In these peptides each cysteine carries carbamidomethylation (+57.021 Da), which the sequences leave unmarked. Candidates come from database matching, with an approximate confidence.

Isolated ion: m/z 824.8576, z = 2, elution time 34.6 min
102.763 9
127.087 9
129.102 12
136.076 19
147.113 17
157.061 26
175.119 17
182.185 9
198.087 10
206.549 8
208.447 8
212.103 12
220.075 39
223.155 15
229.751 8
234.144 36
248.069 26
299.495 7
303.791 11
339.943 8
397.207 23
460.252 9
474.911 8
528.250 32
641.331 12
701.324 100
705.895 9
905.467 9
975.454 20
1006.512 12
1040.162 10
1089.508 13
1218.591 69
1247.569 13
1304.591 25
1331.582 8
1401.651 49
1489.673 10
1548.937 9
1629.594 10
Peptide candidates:
1. CSPGGTNGNYIMYSK - firm, 99%
PTMs: only the fixed ones
Chemical formula: C69H105N19O24S2
Share of listed intensity explained: 59%
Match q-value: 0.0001
From protein: ADAM10 endopeptidase (LOC116291980, A0A6P8HQW9)
Location: 385-399
Measured neutral mass: 1647.701 Da
Order taken from the database: C1-S2, G5-T6, G8-Y10
What each peak is: [(147.113, "y(1)"), (234.144, "y(2)"), (397.207, "y(3)"), (528.250, "y(4)"), (641.331, "y(5)"), (975.454, "y(8)"), (1089.508, "y(9)"), (1247.569, "y(11)"), (1304.591, "y(12)"), (1401.651, "y(13)"), (701.324, "y(13)++"), (248.069, "b(2)"), (129.102, "y(1)-H2O"), (220.075, "a(2)"), (212.103, "internal-PGG"), (136.076, "immonium Y")]

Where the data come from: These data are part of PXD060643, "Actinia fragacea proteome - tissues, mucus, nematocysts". Organism(s): Actinia fragacea. Conditions of this sample: material: nematocysts; extract: SDT buffer protein extract, trypsin digest. Digestion was done with trypsin. Data were collected on Q Exactive HF.